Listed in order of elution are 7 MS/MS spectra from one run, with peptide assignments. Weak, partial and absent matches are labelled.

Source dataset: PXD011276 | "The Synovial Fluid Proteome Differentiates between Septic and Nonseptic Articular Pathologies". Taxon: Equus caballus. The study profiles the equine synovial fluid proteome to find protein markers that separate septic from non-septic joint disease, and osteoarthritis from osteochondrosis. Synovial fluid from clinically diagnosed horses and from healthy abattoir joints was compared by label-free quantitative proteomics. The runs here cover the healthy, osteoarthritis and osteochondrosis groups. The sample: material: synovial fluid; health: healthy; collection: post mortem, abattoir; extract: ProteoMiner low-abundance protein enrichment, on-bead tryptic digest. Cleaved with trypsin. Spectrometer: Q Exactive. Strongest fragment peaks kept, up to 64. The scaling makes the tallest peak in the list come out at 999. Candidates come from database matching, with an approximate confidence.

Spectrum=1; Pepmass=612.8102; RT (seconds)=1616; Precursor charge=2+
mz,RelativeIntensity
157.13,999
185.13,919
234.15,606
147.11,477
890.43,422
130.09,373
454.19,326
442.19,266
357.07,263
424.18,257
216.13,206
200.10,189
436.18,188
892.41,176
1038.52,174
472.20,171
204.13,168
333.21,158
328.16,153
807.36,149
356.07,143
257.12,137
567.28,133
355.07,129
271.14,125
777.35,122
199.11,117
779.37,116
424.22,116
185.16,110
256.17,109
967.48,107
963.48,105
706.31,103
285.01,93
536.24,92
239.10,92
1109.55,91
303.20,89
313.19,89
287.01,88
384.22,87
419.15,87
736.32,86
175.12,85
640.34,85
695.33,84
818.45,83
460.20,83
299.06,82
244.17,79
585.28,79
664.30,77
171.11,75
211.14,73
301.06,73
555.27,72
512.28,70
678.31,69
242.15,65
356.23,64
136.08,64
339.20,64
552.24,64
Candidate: LAAGAQQIDVSK, carrying an aluminium ion in place of three protons (+23.958 Da) at an undetermined site
Match probability: 90%
Labelled peaks:
- y1+, 147.11
- y2+, 234.15
- y3+, 333.21
- y4+, 472.20
- y5+, 585.28
- b2+, 185.13
- b3+, 256.17
- b4+, 313.19
- b5+, 384.22
- b6+, 512.28
- b7+, 640.34
- b9+, 892.41
- y1-NH3+, 130.09
- y2-H2O+, 216.13
- y4-H2O+, 454.19
- y5-H2O+, 567.28
- y6-H2O+, 695.33
- a2+, 157.13
- a5+, 356.23
- int AQ, 200.10
- int QI, 242.15
- int QQ, 257.12
- int AAGA, 271.14
- int AQQ, 328.16

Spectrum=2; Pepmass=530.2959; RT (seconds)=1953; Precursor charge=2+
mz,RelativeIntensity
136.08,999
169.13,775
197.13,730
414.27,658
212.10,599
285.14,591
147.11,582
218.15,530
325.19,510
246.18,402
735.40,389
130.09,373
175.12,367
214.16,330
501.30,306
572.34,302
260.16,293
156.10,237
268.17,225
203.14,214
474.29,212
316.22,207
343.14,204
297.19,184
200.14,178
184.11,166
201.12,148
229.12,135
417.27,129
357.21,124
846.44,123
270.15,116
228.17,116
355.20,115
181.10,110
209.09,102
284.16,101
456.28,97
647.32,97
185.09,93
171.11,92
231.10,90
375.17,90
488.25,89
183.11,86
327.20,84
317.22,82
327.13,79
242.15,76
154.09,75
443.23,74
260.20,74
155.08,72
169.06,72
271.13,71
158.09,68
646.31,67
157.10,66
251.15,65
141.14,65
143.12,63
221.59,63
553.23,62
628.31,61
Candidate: (+26.02)-LGQYASPVAK
Match probability: 90%
Mods: an acetaldehyde adduct on the N-terminus
Bonds covered: 8 of 9
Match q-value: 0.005
Order taken from the database: L1-G2
Labelled peaks:
- y1+, 147.11
- y2+, 218.15
- y3+, 317.22
- y4+, 414.27
- y5+, 501.30
- y6+, 572.34
- y7+, 735.40
- b2+, 197.13
- b3+, 325.19
- b4+, 488.25
- b6+, 646.31
- y1-NH3+, 130.09
- y2-H2O+, 200.14
- y2-NH3+, 201.12
- y5-H2O++, 242.15
- y8-NH3+, 846.44
- b6-H2O+, 628.31
- a2+, 169.13
- a3+, 297.19
- int VA-CO, 143.12
- int SP-CO, 157.10
- int VA, 171.11
- int SP, 185.09
- int PVA, 268.17
- int SPV, 284.16
- int ASPV, 355.20
- immonium Y, 136.08

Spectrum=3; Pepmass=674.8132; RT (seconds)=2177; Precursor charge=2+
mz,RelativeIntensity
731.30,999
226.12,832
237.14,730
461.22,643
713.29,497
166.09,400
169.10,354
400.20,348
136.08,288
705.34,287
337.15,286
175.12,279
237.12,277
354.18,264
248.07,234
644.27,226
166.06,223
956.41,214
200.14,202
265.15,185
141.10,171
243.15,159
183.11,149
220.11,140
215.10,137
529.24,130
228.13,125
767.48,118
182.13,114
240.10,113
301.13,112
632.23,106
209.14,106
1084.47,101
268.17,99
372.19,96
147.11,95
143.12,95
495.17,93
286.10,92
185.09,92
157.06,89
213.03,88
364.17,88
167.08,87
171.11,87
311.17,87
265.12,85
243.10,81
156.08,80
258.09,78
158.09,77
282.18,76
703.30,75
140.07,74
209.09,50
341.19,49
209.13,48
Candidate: VHYEDSPQQVF
Match probability: 99%
Mods: none
Formula: C61H85N15O20
Bonds covered: 8 of 10
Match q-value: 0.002
Order taken from the database: V1-H2, P7-Q8
Labelled peaks:
- y1+, 166.09
- y2+, 265.15
- b2+, 237.14
- b3+, 400.20
- b4+, 529.24
- b5+, 644.27
- b6+, 731.30
- b8+, 956.41
- b9+, 1084.47
- b6-H2O+, 713.29
- a2+, 209.14
- a6+, 703.30
- int PQQ, 354.18
- int YEDS, 495.17
- immonium Y, 136.08

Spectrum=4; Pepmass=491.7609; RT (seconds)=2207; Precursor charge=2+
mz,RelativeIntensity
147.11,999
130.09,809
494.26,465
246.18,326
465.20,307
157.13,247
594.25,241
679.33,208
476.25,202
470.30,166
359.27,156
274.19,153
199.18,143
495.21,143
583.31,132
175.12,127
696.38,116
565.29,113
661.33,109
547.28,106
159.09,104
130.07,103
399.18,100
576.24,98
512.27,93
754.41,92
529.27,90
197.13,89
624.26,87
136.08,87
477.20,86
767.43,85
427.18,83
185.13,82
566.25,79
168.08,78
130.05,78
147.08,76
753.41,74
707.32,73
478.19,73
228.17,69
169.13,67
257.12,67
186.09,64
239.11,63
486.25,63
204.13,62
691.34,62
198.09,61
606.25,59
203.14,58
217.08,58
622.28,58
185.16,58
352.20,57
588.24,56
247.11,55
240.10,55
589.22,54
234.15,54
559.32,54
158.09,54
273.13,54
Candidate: QSALAELVK plus an aluminium ion in place of three protons (+23.958 Da), site not determined
Match probability: 90%
Labelled peaks:
- y1+, 147.11
- y2+, 246.18
- y3+, 359.27
- y4+, 512.27
- y5+, 583.31
- y7+, 767.43
- b6+, 624.26
- y1-NH3+, 130.09
- y2-H2O+, 228.17
- y4-H2O+, 494.26
- y5-H2O+, 565.29
- b2-H2O+, 198.09
- b6-H2O+, 606.25
- int AL-CO, 157.13
- int AL, 185.13

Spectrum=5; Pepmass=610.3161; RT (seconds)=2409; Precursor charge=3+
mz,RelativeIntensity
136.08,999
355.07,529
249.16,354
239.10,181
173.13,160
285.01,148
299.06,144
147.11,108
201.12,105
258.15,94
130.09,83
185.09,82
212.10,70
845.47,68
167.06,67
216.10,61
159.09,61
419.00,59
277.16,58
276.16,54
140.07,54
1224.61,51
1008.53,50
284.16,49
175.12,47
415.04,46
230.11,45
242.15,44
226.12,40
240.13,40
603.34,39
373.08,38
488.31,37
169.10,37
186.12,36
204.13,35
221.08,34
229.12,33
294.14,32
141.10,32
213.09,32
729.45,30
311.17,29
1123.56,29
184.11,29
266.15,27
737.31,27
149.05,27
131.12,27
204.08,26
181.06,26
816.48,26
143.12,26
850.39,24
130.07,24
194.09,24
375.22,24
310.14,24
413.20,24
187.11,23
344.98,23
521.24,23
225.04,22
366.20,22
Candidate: YLQTVTDYGK(+57.02)DLVEK
Match probability: 70%
Lower-ranked matches: another sequence or form (30%)
Labelled peaks:
- y1+, 147.11
- y2+, 276.16
- y3+, 375.22
- y4+, 488.31
- y5+, 603.34
- y7+, 845.47
- y8+, 1008.53
- y9+, 1123.56
- y10+, 1224.61
- b2+, 277.16
- y1-NH3+, 130.09
- y2-H2O+, 258.15
- a2+, 249.16
- int TV-CO, 173.13
- int TV, 201.12
- int QT-H2O, 212.10
- int DL, 229.12
- int QT, 230.11
- int LQ, 242.15
- int DYGK(+57.02), 521.24
- immonium Y, 136.08

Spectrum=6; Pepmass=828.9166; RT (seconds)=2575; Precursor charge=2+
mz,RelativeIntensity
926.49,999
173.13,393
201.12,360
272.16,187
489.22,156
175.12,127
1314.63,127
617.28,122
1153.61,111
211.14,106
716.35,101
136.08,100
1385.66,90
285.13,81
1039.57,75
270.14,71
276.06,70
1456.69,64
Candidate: TVAAC(+57.02)N(+0.98)LPIVQGPC(+57.02)R
Match probability: 98%
Mods: carbamidomethylation on C5, deamidation on N6 and carbamidomethylation on C14
Formula: C69H117N21O22S2
Bonds covered: 9 of 14
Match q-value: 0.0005
Order taken from the database: T1-V2, C5-N6, P8-I9, G12-C14
Labelled peaks:
- y1+, 175.12
- y4+, 489.22
- y5+, 617.28
- y6+, 716.35
- y8+, 926.49
- y9+, 1039.57
- y11+, 1314.63
- y12+, 1385.66
- y13+, 1456.69
- b2+, 201.12
- b3+, 272.16
- a2+, 173.13
- int LP, 211.14
- int C(+57.02)N(+0.98), 276.06

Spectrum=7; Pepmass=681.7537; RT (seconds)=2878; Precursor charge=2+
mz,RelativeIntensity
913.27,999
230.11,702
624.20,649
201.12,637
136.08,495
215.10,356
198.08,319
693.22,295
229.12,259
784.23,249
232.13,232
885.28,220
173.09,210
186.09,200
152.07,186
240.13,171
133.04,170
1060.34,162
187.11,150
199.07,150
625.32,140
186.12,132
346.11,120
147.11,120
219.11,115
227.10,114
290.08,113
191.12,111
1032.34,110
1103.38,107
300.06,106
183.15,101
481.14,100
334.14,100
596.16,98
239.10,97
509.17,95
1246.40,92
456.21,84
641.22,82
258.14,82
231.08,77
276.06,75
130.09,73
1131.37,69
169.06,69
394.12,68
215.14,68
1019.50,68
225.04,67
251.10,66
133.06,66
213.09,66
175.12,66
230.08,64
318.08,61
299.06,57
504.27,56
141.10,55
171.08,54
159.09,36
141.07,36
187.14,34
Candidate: M(+15.99)TD(-18.01)YDC(+57.02)EFANV
Match probability: 45%
Lower-ranked matches: M(+15.99)T(-18.01)DYDC(+57.02)EFANV (30%); M(+15.99)TDYD(-18.01)C(+57.02)EFANV (15%)
The fragments leave the site open.
Labelled peaks, assuming the first:
- y2+, 232.13
- b3+, 346.11
- b4+, 509.17
- b5+, 624.20
- b6+, 784.23
- b7+, 913.27
- b8+, 1060.34
- b9+, 1131.37
- y2-NH3+, 215.10
- b2-H2O+, 231.08
- a7+, 885.28
- a8+, 1032.34
- a9+, 1103.38
- immonium C(cam), 133.04
- immonium Y, 136.08